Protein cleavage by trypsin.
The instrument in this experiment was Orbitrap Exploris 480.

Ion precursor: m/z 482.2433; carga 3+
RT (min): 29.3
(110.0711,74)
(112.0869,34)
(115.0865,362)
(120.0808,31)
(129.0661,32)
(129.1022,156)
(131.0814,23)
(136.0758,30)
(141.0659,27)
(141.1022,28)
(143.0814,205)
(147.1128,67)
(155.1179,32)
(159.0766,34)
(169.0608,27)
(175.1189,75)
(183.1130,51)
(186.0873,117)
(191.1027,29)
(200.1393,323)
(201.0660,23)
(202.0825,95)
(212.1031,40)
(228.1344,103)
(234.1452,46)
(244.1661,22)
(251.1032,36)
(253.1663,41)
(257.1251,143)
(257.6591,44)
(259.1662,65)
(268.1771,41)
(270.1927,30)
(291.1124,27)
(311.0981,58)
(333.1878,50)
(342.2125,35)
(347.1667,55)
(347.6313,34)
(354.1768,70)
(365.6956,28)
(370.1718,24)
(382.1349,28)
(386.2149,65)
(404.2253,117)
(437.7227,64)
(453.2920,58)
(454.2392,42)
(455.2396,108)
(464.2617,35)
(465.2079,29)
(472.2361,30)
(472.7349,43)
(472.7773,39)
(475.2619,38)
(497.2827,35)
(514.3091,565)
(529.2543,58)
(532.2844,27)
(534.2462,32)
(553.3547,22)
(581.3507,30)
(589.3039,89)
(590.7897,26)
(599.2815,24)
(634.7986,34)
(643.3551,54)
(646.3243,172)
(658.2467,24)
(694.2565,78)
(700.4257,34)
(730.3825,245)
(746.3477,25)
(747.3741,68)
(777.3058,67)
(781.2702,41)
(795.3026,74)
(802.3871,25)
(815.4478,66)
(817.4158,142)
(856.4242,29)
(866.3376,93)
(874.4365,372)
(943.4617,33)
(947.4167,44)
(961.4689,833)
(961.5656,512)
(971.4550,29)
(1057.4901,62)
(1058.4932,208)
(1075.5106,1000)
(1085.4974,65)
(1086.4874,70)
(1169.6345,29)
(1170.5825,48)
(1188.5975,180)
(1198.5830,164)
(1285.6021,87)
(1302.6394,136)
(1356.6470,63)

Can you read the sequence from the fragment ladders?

Precursor record: m/z 482.2433 | charge 3+ | neutral mass 1443.708 Da.

y-ion series, C-terminus onward, starting at 19.018 (water plus a proton):
y1 147.1128: +128.0950 = K
y? 514.3091: +367.1963 = an unresolved gap
y? 643.3551: +129.0460 = E
y? 730.3825: +87.0274 = S
y? 817.4158: +87.0333 = S
y? 874.4365: +57.0207 = G
y? 961.4689: +87.0324 = S
y? 1075.5106: +114.0417 = N
y? 1188.5975: +113.0869 = L/I
y? 1302.6394: +114.0419 = N
Delta (MH+ - last y): 142.08 = a gap consistent with A + A

Starting from a proton (1.007), the b series reads from the N-terminus:
b2 143.0814: +142.0741 = a gap consistent with A + A
b3 257.1251: +114.0437 = N

Sequence with mass gaps: (142.0741 Da)NLNSGSSE(367.1963 Da)K. Each L may be isoleucine.

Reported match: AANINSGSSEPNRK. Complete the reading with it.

142.0741: AA, 142.074 by calculation
367.1963: PNR, 367.197 by calculation
Calculated mass 1443.707 Da; observed 1443.708 Da.

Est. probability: 0.99
Peak annotations:
1075.5106  y10
961.4689  y9
514.3091  y4
874.4365  y8
115.0865  a2
200.1393  int NI-CO
730.3825  y6
1058.4932  y10-NH3
143.0814  b2
1188.5975  y11
129.1022  y1-H2O
257.1251  b3
817.4158  y7
1302.6394  y12
186.0873  int AN
228.1344  int NI
202.0825  int NS
1285.6021  y12-NH3
147.1128  y1
437.7227  y8^2
1356.6470  y13-NH3
529.2543  y10-H2O^2
643.3551  y5
1170.5825  y11-H2O
257.6591  y4^2
212.1031  int PN
497.2827  y4-NH3
112.0869  Imm-R-NH3
943.4617  y9-H2O
472.2361  y9-H2O^2
856.4242  y8-H2O
365.6956  y6^2